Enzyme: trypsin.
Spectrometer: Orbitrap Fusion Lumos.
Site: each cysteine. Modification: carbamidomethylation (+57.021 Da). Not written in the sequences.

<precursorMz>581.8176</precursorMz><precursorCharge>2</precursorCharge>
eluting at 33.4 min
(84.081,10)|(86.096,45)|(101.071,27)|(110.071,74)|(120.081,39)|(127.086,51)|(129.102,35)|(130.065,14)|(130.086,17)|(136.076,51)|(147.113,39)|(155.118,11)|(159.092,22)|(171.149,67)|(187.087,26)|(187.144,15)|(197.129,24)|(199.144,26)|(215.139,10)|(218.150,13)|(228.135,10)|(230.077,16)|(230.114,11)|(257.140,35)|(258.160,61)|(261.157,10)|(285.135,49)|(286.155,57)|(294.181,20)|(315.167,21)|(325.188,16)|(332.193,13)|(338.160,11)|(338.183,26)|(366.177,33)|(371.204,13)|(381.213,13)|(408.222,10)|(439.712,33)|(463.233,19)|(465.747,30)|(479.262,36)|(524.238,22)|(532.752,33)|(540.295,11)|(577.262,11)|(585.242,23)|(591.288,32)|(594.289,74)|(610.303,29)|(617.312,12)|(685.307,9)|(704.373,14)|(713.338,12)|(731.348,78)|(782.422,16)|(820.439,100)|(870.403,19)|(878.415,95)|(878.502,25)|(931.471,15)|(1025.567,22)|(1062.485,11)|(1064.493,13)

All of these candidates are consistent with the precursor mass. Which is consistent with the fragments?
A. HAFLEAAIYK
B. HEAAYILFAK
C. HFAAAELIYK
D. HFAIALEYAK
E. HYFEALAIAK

The answer is D. Matched b and y ions by option: 2 for A, 3 for B, 4 for C, 8 for D and 3 for E.

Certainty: fairly confident
Marked peaks: {"147.113": "y1", "218.150": "y2", "381.213": "y3", "878.502": "y8", "1025.567": "y9", "285.135": "b2", "540.295": "b5", "782.422": "b7", "129.102": "y1-18", "130.086": "y1-17", "338.160": "b3-18", "257.140": "a2", "84.081": "imm(K-17)", "86.096": "imm(L/I)", "110.071": "imm(H)", "120.081": "imm(F)", "136.076": "imm(Y)"}
Likely interfering peptide: VWFHDANFK (2+, m/z 582.29): b2 286.155, y2 294.181, y3 408.222, y4 479.262, y5 594.289, b5 685.307, y6 731.348, y7 878.415, y8 1064.493